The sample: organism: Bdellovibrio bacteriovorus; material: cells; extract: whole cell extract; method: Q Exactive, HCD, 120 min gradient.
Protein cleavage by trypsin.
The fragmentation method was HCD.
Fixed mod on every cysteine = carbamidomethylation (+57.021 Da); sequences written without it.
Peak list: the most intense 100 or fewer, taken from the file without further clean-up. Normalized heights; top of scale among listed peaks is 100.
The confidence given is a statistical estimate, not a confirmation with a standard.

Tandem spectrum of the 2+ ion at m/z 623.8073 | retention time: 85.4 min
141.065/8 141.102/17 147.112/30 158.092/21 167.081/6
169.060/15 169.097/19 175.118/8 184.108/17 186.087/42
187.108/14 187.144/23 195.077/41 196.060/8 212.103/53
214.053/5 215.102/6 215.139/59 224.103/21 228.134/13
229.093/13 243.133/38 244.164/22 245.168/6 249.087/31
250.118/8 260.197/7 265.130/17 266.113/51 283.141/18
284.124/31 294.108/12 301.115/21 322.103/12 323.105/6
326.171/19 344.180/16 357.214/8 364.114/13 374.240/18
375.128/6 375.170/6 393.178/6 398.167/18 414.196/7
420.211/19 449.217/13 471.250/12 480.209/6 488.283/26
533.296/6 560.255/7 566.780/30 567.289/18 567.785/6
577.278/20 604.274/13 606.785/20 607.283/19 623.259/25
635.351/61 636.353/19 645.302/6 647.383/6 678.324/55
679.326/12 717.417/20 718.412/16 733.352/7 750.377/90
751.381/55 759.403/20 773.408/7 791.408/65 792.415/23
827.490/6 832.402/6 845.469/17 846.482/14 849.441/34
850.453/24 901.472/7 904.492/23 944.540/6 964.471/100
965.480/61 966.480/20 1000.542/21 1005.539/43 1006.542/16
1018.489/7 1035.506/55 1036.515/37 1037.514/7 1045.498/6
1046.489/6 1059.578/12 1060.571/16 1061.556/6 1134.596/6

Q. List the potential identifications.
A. NPADVDFNNLK
P(correct): 99%

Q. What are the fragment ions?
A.
147.112: y1
184.108: a2
195.077: b2-NH3
212.103: b2
260.197: y2
265.130: b3-H2O
266.113: b3-NH3
283.141: b3
284.124: internal PAD
357.214: y3-NH3
374.240: y3
398.167: b4
471.250: y4-NH3
480.209: b5-NH3
488.283: y4
566.780: y10^2
635.351: y5
636.353: y5+i
733.352: y6-NH3
750.377: y6
751.381: y6+i
849.441: y7
964.471: y8
965.480: y8+i
966.480: y8+2i
1018.489: y9-NH3
1035.506: y9
1036.515: y9+i
1037.514: y9+2i
Likely also present: NADVQAIISADK, 2+, precursor 622.83. Ions: b2 186.087, b3 301.115, y4 420.211, y5 533.296, y7 717.417, y8 845.469, y9 944.540